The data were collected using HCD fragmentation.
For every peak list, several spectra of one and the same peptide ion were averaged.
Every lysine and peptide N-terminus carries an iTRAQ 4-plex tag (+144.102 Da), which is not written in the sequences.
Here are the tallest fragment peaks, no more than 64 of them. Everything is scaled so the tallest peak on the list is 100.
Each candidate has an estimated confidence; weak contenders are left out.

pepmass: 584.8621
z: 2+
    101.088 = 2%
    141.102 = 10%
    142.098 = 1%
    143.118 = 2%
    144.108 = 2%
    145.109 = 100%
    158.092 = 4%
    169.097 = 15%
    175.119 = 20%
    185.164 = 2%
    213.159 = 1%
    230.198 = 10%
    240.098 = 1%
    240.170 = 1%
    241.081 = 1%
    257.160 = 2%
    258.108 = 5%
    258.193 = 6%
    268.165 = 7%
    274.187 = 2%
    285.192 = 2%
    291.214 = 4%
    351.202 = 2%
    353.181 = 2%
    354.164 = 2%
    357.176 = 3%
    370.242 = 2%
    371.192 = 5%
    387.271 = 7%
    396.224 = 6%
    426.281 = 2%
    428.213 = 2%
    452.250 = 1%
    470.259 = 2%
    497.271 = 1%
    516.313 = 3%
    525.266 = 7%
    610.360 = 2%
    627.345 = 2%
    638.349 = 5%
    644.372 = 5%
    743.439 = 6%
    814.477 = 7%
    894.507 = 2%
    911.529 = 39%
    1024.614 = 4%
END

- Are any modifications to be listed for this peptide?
  No modification to report.

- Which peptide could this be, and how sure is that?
  1. IPAVQELVR - 0.99

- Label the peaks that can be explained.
  - tag ion, 145.109
- y1-NH3, 158.092
- y1, 175.119
- a1, 230.198
- y2-NH3, 257.160
- b1, 258.193
- internal PAV, 268.165
- y2, 274.187
- internal QEL-H2O, 353.181
- internal VQE, 357.176
- y3-NH3, 370.242
- internal QEL, 371.192
- y3, 387.271
- internal PAVQ, 396.224
- b3, 426.281
- internal AVQE, 428.213
- internal VQEL, 470.259
- y4, 516.313
- internal PAVQE, 525.266
- y5-NH3, 627.345
- internal PAVQEL, 638.349
- y5, 644.372
- y6, 743.439
- y7, 814.477
- y8-NH3, 894.507
- y8, 911.529

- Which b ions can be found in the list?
  b1 and b3.

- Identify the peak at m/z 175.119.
  mz=175.119; ion=y1; description=the last residue (R), charge 1+